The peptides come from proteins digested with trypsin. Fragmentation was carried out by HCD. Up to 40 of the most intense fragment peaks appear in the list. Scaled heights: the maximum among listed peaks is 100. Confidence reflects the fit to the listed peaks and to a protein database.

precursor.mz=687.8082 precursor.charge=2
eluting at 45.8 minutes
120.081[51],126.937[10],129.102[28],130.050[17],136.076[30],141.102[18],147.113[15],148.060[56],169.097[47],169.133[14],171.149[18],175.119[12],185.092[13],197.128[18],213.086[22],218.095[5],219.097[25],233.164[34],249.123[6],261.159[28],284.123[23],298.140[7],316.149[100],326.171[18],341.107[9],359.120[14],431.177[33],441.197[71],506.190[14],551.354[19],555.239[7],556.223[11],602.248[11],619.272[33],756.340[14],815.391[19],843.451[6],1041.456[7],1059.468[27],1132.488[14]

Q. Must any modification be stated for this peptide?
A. No modifications to list.

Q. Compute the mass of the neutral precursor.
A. 1373.602 Da, the result of (m/z minus 1.00728) times 2.

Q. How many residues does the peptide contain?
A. It contains 12 residues.

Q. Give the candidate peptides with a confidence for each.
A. LFENDPVEDPAE
Confidence: 99%

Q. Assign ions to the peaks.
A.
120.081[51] [F immonium],126.937[10] [?],129.102[28] [?],130.050[17] [y1-H2O],136.076[30] [?],141.102[18] [int(PA-CO)],147.113[15] [?],148.060[56] [y1],169.097[47] [int(PA)],169.133[14] [int(PV-CO)],171.149[18] [?],175.119[12] [?],185.092[13] [int(DP-CO)],197.128[18] [int(PV)],213.086[22] [int(DP)],218.095[5] [?],219.097[25] [y2],233.164[34] [a2],249.123[6] [?],261.159[28] [b2],284.123[23] [int(DPA)],298.140[7] [y3-H2O],316.149[100] [y3],326.171[18] [int(PVE)],341.107[9] [int(END-H2O)],359.120[14] [int(END)],431.177[33] [y4],441.197[71] [int(DPVE)],506.190[14] [int(FEND)],551.354[19] [?],555.239[7] [?],556.223[11] [?],602.248[11] [b5-NH3],619.272[33] [b5],756.340[14] [y7],815.391[19] [b7],843.451[6] [?],1041.456[7] [b9-H2O],1059.468[27] [b9],1132.488[14] [?]

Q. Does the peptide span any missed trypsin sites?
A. No.